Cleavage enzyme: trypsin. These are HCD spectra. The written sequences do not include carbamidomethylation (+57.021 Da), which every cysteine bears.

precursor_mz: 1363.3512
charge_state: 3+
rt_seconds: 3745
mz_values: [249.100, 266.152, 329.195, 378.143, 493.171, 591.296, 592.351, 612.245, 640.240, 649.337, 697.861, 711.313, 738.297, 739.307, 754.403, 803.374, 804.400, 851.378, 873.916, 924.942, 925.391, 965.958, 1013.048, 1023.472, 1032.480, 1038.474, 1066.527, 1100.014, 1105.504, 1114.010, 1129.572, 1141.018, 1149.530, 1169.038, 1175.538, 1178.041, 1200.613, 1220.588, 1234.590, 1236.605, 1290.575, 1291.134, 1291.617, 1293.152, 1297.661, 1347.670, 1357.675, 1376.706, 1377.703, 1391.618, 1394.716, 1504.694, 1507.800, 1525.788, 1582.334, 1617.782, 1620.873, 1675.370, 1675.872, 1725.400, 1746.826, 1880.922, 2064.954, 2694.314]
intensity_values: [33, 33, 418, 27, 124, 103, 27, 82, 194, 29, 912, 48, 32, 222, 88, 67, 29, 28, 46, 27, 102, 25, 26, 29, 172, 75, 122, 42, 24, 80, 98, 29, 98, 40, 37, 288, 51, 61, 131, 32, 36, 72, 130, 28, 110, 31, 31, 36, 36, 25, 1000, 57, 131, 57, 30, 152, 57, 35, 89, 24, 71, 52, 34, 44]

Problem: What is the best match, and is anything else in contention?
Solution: [Gln->pyro-Glu]-QHEDFVWLHDTLIETTDYAGLIIPPAPTKPDFDGPR
Match confidence: confident, 99%

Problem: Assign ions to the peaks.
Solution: 249.100 b2, 266.152 internal-PPA, 329.195 y3, 378.143 b3, 493.171 b4, 591.296 y5, 592.351 internal-PPAPTK, 612.245 a5, 640.240 b5, 649.337 y12(2+), 697.861 y13(2+), 711.313 a6, 739.307 b6, 754.403 y14(2+), 803.374 y7, 873.916 b14(2+), 925.391 b7, 965.958 b16-H2O(2+), 1013.048 y19(2+), 1023.472 b17-H2O(2+), 1032.480 b17(2+), 1038.474 b8, 1105.504 b18-NH3(2+), 1114.010 b18(2+), 1129.572 y10, 1141.018 b19-NH3(2+), 1149.530 b19(2+), 1169.038 b20-H2O(2+), 1175.538 b9, 1178.041 b20(2+), 1200.613 y11, 1234.590 b21(2+), 1290.575 b10, 1291.134 b22(2+), 1297.661 y12, 1347.670 b23(2+), 1357.675 prec-NH3(3+), 1376.706 y13-H2O, 1377.703 y13-H2O 13C, 1391.618 b11, 1394.716 y13, 1504.694 b12, 1507.800 y14, 1525.788 y28(2+), 1582.334 y29(2+), 1617.782 b13, 1620.873 y15, 1675.370 y30(2+), 1675.872 y30(2+) 13C, 1746.826 b14, 2694.314 b23